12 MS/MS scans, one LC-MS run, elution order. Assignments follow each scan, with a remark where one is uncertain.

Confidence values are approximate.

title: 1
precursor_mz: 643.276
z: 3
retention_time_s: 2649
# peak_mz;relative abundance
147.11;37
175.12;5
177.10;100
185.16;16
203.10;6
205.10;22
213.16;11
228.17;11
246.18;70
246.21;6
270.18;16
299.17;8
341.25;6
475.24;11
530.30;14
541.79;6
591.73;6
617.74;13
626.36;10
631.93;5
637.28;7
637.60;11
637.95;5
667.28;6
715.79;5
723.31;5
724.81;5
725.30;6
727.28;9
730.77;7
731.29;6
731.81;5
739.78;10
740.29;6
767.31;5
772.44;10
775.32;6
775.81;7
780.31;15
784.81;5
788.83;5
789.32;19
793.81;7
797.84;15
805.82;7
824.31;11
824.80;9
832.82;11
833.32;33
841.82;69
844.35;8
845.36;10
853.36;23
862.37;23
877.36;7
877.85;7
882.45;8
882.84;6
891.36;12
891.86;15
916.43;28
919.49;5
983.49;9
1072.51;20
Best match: GFEDNNKGYFKDNDVK + a calcium ion in place of two protons (+37.947 Da) (site open)
Confidence: 40%
Explained peaks:
147.11,y1
177.10,a2
205.10,b2
228.17,y2-H2O
246.18,y2
637.28,precursor-H2O+++
637.60,precursor-NH3+++
727.28,b12++
788.83,y13-H2O++
789.32,y13-NH3++
797.84,y13++
832.82,b14-H2O++
841.82,b14++
853.36,y14-H2O++
862.37,y14++
882.84,b15-NH3++
891.36,b15++
891.86,b15++ M+1

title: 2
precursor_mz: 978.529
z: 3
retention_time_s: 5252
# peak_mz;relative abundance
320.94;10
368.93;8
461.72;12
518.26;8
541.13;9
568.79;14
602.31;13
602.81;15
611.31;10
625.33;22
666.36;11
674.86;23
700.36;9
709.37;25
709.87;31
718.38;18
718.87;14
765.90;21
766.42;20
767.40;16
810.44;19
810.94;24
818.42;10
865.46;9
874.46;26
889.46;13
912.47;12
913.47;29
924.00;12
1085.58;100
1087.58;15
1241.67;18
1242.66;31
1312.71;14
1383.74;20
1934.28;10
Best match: LTPHINHDAHIVSIAAGVPVAELQAETK picked at isotope +2
Confidence: 90%
Share of listed intensity explained: 72%
Protein: Pyrroline-5-carboxylate reductase (BATR1942_04140, A0ABN3ZAI9)
Organism: Bacillus atrophaeus
Explained peaks:
568.79,b10++
625.33,b11++
666.36,b12-NH3++
674.86,b12++
709.37,b13-H2O++
709.87,b13-NH3++
718.38,b13++
765.90,b14-H2O++
766.42,b14-NH3++
810.44,b15++
810.94,b15++ M+1
818.42,y7
865.46,b17-H2O++
874.46,b17++
889.46,y8
924.00,b18++
1085.58,y10
1241.67,y12
1242.66,b24++
1312.71,y13
1383.74,y14

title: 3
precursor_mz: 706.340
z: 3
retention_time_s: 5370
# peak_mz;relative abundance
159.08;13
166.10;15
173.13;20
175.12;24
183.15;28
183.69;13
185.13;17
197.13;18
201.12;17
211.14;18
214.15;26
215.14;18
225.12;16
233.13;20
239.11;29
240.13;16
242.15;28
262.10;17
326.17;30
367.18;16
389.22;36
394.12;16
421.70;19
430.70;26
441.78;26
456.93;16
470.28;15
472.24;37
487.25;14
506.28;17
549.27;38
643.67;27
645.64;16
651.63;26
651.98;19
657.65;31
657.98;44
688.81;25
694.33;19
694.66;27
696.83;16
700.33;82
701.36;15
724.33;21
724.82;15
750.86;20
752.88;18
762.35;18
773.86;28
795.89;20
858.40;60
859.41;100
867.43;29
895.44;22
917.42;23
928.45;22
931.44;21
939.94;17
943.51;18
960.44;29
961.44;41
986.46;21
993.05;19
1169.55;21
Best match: HTQHLNELLHDAVVPLDQ + a calcium ion in place of two protons (+37.947 Da) (site open)
Confidence: 90%
Protein: Glycerol-3-phosphate dehydrogenase (BATR1942_02250, A0ABM5LUL1)
Organism: Bacillus atrophaeus
Explained peaks:
239.11,b2
262.10,y2
326.17,int PLD
367.18,b3
421.70,b7-H2O++
430.70,b7++
472.24,y4
487.25,b8++
688.81,b11++
700.33,precursor-H2O+++
724.33,b12++
750.86,y13++
773.86,b13++
928.45,b16++
931.44,y16-NH3++
939.94,y16++

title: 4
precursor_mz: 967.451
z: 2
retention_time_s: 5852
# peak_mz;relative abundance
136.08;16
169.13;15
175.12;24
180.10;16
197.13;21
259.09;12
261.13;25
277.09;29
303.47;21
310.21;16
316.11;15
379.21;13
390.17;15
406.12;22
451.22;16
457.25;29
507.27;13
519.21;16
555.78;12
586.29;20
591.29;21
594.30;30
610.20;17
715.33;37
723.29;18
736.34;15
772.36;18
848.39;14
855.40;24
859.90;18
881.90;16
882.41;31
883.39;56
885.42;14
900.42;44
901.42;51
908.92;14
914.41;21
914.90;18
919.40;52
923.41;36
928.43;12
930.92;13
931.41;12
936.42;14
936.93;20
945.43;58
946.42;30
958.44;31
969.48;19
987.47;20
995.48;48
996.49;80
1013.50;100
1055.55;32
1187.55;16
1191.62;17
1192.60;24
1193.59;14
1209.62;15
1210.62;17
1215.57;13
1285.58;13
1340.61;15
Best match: GNPTVEVEVYTESGAFGR with a sodium ion in place of a proton (+21.982 Da); the site is not settled
Confidence: 40%
Explained peaks:
136.08,immonium Y
175.12,y1
379.21,y3
451.22,b5-H2O
507.27,y5
594.30,y6
848.39,b8
881.90,y16++
882.41,y16++ M+1
958.44,precursor-H2O++
987.47,y9
1215.57,y11
1340.61,b12

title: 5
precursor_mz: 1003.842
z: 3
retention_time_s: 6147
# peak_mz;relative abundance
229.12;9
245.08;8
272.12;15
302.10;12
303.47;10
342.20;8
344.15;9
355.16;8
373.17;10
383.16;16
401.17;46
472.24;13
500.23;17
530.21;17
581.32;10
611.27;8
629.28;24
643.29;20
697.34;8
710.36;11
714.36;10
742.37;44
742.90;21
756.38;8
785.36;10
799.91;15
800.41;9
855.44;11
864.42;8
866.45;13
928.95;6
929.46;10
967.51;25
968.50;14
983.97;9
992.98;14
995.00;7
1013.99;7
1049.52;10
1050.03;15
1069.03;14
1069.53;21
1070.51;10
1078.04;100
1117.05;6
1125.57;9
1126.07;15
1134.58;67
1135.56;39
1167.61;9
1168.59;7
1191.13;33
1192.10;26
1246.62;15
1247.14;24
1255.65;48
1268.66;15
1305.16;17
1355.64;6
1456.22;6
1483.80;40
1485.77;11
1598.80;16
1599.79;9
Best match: VGDEVEIIGLQEEN[+0.9840]SKTTVTGVEMFRK
Confidence: 95%
Share of listed intensity explained: 77%
Protein: Elongation factor Tu (tuf, A0ABN3ZL50)
Organism: Bacillus atrophaeus
Explained peaks:
229.12,int EV
245.08,int DE
272.12,b3
302.10,int GDE
342.20,int VEI
344.15,int DEV
373.17,a4
383.16,b4-H2O
401.17,b4
472.24,a5
500.23,b5
581.32,y4
611.27,b6-H2O
629.28,b6
710.36,y5
714.36,a7
742.37,b7
799.91,y14++
855.44,b8
864.42,y15++
866.45,y7
928.95,y16++
929.46,y16++ M+1
967.51,y8
983.97,y17-H2O++
992.98,y17++
1049.52,y18++
1050.03,y18++ M+1
1069.03,y19-H2O++
1069.53,y19-NH3++
1078.04,y19++
1125.57,y20-H2O++
1126.07,y20-NH3++
1134.58,y20++
1167.61,y10
1191.13,y21++
1246.62,y22-H2O++
1247.14,y22-NH3++
1255.65,y22++
1268.66,y11
1305.16,y23++
1483.80,y13
1598.80,y14

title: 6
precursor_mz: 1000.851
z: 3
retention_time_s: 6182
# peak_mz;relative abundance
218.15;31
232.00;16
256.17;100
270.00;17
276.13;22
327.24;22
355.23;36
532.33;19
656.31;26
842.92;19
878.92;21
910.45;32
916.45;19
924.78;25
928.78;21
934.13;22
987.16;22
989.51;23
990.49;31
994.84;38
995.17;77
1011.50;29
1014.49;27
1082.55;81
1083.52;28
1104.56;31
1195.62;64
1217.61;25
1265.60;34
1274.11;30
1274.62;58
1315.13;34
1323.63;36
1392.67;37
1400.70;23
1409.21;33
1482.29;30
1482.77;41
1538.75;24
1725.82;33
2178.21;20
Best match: ALAVVNEYLGKDYPLVINGEKVETEAK with a potassium ion in place of a proton (+37.956 Da); the site is not settled
Confidence: 40%
Explained peaks:
218.15,y2
256.17,b3
327.24,a4
355.23,b4
656.31,b12++
842.92,b15++
916.45,y8-NH3
990.49,y9
994.84,precursor-H2O+++
995.17,precursor-NH3+++
1014.49,y18++
1104.56,y10
1217.61,y11
1265.60,y22-NH3++
1274.11,y22++
1274.62,y22++ M+1
1315.13,y23-NH3++
1323.63,y23++

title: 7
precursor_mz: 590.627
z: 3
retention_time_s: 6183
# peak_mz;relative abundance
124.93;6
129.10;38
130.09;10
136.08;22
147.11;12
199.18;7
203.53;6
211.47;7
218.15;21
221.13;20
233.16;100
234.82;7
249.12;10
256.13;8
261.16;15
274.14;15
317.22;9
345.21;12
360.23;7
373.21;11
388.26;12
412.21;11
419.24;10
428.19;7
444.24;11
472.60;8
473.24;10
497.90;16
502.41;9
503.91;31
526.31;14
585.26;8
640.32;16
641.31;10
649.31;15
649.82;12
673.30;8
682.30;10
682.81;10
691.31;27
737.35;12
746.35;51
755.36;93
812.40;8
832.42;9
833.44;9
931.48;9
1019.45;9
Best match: FLPDKAIDLIDEAGSK and a calcium ion in place of two protons (+37.947 Da), position not fixed by the fragments
Confidence: 40%
Explained peaks:
129.10,y1-H2O
130.09,y1-NH3
147.11,y1
233.16,a2
261.16,b2
274.14,y3-NH3
473.24,b4
503.91,y14+++
585.26,y11++
640.32,b11++
649.31,y12++
746.35,y14-H2O++
755.36,y14++
812.40,b15++

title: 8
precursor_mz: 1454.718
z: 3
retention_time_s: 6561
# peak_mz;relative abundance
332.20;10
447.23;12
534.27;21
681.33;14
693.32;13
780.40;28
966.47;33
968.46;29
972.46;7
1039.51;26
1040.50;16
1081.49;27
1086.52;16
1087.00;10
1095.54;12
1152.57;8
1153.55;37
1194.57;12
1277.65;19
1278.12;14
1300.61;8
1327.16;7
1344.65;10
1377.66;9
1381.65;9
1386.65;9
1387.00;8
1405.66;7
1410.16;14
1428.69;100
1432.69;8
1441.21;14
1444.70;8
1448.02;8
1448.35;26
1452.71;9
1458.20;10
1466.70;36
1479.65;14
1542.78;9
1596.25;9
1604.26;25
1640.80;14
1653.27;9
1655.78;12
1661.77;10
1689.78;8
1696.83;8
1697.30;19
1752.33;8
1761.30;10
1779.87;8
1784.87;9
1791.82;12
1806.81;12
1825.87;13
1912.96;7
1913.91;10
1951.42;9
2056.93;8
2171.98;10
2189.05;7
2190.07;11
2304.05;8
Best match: AFIESYKEANPNDEVVHIDLYKENIPHIDADVFSGWGK picked at isotope +2
Confidence: 99%
Share of listed intensity explained: 68%
Protein: FMN dependent NADH:quinone oxidoreductase (azoR, A0ABM5M1B0)
Organism: Bacillus atrophaeus
Explained peaks:
332.20,b3
447.23,y4
534.27,y5
681.33,y6
693.32,b6-H2O
780.40,y7
966.47,y9
968.46,b8
972.46,b17++
1039.51,b9
1081.49,y10
1086.52,b19++
1152.57,y20++
1153.55,b10
1194.57,y11
1277.65,y22++
1327.16,y23++
1344.65,b23-NH3++
1410.16,b24++
1428.69,y13
1432.69,y25-NH3++
1441.21,y25++
1448.02,precursor-H2O+++
1448.35,precursor-NH3+++
1458.20,b25-NH3++
1466.70,b25++
1479.65,b13
1604.26,y28++
1689.78,b15-H2O
1696.83,y30++
1752.33,y31-H2O++
1784.87,y16
1912.96,y17
1913.91,b33++
2171.98,b19

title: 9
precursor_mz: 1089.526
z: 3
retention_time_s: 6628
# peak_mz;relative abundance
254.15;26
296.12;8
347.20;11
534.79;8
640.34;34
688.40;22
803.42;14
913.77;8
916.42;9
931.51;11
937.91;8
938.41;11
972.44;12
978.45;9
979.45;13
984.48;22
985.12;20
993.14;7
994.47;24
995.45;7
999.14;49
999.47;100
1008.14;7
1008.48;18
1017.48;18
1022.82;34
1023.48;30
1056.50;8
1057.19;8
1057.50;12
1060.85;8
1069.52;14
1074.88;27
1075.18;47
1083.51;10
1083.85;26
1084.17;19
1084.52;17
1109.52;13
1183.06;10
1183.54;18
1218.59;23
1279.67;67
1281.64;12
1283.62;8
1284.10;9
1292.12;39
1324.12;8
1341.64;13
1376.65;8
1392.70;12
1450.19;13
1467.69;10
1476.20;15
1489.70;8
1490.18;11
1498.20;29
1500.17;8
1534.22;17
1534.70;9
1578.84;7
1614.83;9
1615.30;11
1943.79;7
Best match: VTAPDTVFAFSQAESVWLPNHKDVLETAR with a calcium ion in place of two protons (+37.947 Da) (unlocalised)
Confidence: 40%
Explained peaks:
254.15,b3-H2O
347.20,y3
534.79,y9++
640.34,y11++
688.40,y6
803.42,y7
931.51,y8
999.14,y26+++
999.47,y26+++ M+1
1022.82,y27+++
1056.50,y28+++
1057.50,y18-NH3++
1083.51,precursor-H2O+++
1083.85,precursor-NH3+++
1109.52,y19++
1183.06,y20++
1218.59,y21++
1279.67,y11
1283.62,y22-NH3++
1292.12,y22++
1341.64,y23++
1489.70,y26-NH3++
1498.20,y26++
1578.84,y13

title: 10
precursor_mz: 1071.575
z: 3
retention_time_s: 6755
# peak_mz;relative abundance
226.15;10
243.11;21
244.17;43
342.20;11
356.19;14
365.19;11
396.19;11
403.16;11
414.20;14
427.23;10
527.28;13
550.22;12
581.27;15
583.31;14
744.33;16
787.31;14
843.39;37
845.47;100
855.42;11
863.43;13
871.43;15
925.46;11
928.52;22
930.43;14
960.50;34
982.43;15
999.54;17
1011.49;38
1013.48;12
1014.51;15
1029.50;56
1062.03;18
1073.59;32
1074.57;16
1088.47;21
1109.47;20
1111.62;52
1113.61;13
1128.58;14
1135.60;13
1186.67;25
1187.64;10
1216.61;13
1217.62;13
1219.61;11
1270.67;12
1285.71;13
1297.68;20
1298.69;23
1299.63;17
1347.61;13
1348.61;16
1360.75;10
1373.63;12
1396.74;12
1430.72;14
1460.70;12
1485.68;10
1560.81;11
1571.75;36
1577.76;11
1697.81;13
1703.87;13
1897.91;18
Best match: TATGTIQNGVTVIVDGIN[+0.9840]GDVIIDPSADTVKK
Confidence: 45%
Not ruled out: TATGTIQNGVTVIVDGINGDVIIDPSADTVKK picked at isotope +1 (confidence 10%)
A deamidated peptide is hard to tell from a heavier isotope of the unmodified one.
Explained peaks for the first candidate:
342.20,int IID
356.19,int IQN
414.20,b5-H2O
527.28,b6-H2O
845.47,y8
925.46,b10-H2O
960.50,y9
1073.59,y10
1135.60,y22++
1186.67,y11
1270.67,y25++

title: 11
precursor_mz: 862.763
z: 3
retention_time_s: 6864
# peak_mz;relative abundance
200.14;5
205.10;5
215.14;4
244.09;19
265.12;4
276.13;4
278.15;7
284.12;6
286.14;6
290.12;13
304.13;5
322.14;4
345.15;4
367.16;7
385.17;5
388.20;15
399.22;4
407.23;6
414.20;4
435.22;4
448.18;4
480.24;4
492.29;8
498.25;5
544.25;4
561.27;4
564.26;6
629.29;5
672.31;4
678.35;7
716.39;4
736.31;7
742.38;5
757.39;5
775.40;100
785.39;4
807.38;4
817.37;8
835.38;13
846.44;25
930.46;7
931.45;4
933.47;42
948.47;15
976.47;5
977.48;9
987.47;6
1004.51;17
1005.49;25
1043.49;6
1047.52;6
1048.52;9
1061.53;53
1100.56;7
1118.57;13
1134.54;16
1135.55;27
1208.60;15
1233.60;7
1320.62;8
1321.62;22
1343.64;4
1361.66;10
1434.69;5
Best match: YTGLEGDVLGIDQFGASAP[+15.9949]GETIMK picked at isotope +1
Confidence: 80%
Not ruled out: YTGLEGDVLGIDQFGASAPGETIM[+15.9949]K picked at isotope +1 (confidence 10%)
Same sequence; the site is what is uncertain.
Protein: Transketolase (BATR1942_06975, A0ABM5LWU4)
Organism: Bacillus atrophaeus
Explained peaks for the first candidate:
265.12,b2
276.13,int FGA
278.15,y2
286.14,int GID
304.13,b3-H2O
322.14,b3
399.22,int LGID
407.23,a4
414.20,int GIDQ
435.22,b4
448.18,int DQFG
492.29,y4
564.26,b5
678.35,y6
736.31,b7
817.37,b8-H2O
835.38,b8
930.46,b9-H2O
931.45,y9-H2O
948.47,b9
987.47,b10-H2O
1005.49,b10
1100.56,b11-H2O
1118.57,b11
1233.60,b12
1343.64,b13-H2O
1361.66,b13

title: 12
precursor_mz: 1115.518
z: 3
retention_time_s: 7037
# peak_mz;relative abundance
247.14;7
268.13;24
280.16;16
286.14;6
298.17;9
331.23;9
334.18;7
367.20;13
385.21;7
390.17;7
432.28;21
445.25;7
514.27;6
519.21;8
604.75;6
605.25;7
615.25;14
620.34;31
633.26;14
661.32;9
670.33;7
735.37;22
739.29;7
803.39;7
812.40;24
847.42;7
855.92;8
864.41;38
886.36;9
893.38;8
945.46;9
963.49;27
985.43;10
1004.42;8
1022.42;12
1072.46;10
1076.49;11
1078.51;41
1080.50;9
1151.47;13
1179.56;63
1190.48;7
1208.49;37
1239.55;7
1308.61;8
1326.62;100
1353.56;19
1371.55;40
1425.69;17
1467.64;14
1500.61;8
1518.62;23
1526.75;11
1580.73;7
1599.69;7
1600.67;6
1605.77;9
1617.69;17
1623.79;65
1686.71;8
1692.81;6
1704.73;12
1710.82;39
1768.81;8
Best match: AVTGGSC[+57.0215]PYEEGYFVSP[+15.9949]TVFTDVEDGMTIAK picked at isotope +1
Confidence: 90%
Share of listed intensity explained: 60%
Protein: Aldehyde dehydrogenase (BATR1942_08325, A0ABM5LXD2)
Organism: Bacillus atrophaeus
Explained peaks:
247.14,int FV
331.23,y3
334.18,int FVS
390.17,int PYE
432.28,y4
519.21,int PYEE
615.25,b7-H2O
620.34,y6
735.37,y7
739.29,int PYEEGY
864.41,y8
893.38,b9
963.49,y9
1022.42,b10
1078.51,y10
1151.47,b11
1179.56,y11
1190.48,b12-H2O
1208.49,b12
1308.61,y12-H2O
1326.62,y12
1371.55,b13
1425.69,y13
1500.61,b14-H2O
1518.62,b14
1526.75,y14
1599.69,b15-H2O
1617.69,b15
1686.71,b16-H2O
1704.73,b16

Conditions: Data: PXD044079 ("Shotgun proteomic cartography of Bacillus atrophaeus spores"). The analysed material came from Bacillus atrophaeus ATCC 9372. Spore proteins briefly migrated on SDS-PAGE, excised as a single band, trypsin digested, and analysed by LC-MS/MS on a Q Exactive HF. Sample conditions: strain: ATCC 9372; material: spores; extract: SDS-PAGE single band, trypsin digest. Digest: trypsin. MS/MS acquired on Q Exactive HF.